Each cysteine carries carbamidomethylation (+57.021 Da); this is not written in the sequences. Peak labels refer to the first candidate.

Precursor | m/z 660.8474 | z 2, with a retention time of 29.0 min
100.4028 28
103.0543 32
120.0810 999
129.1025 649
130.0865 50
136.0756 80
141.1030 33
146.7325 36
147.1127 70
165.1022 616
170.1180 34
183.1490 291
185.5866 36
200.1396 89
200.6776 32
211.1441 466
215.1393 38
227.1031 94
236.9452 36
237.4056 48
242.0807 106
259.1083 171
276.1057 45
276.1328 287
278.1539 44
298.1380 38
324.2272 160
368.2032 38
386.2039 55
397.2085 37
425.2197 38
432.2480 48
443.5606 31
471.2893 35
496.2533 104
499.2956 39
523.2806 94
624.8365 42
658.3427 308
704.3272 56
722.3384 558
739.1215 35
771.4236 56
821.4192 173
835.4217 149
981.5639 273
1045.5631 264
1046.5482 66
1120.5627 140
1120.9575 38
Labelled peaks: 147.11 [y1] | 496.25 [y4] | 722.34 [y6] | 835.42 [y7] | 1045.56 [y9] | 523.28 [y9++] | 276.13 [b2] | 129.10 [y1-H2O] | 130.09 [y1-NH3] | 432.25 [y4-CH4SO] | 658.34 [y6-CH4SO] | 704.33 [y6-H2O] | 771.42 [y7-CH4SO] | 981.56 [y9-CH4SO] | 259.11 [b2-NH3] | 324.23 [internal PLL] | 120.08 [imm(F)]
Candidate: FQPLLPETM(+15.99)TK
Probability: 0.99
Modified residues: oxidation on M9; Formula: C60H97N13O18S; Theoretical neutral mass: 1319.6795 Da; Cleavages seen: 5 of 10; Organism: Homo sapiens

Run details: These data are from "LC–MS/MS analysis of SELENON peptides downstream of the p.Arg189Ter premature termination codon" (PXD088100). Taxonomy: Homo sapiens. Sample details: strain: HEK293; material: cultured cells; genotype: expressing wild-type SELENON (FLAG-tagged); treatment: sodium selenite; dose: 1 µM; extract: whole-cell lysate, gel-separated. Proteolytic enzyme: trypsin. Fragmentation was carried out by HCD, with Q Exactive as the instrument.